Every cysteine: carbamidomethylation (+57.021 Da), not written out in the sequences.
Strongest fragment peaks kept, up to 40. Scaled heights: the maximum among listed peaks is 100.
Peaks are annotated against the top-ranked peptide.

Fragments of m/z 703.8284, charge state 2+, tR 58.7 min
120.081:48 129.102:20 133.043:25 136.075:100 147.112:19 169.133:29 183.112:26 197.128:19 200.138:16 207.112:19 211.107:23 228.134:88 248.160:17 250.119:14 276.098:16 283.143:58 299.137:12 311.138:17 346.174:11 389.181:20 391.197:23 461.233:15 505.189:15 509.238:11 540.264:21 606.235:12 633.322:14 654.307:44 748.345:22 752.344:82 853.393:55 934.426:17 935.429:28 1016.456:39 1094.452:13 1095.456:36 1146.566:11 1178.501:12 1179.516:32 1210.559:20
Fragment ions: 129.10 = y1-H2O, 136.08 = imm Y, 147.11 = y1, 200.14 = a2, 211.11 = b2-NH3, 228.13 = b2, 248.16 = y2, 391.20 = b3, 505.19 = internal-PDYE, 540.26 = y4, 606.24 = internal-PDYET, 752.34 = y6, 853.39 = y7, 1016.46 = y8, 1179.52 = y9
Hits:
1. LNYYTPDYETK, 99%
Mods: none
Calculated monoisotopic mass: 1405.6402 Da
Bond coverage: 7 of 10
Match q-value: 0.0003
Neutral mass: 1405.642 Da
Residues the ladder does not order: L1-N2, P6-D7, Y8-E9
Apparently also in the isolation window: FYCWDTAGQEK (2+), giving 311.14 = b2, 461.23 = y4, 633.32 = y6, 748.35 = y7, 934.43 = y8, 1094.45 = y9

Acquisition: Source species: Marchantia polymorpha. For digestion, trypsin was used. Fragmentation was carried out by HCD, with Q Exactive Plus as the instrument.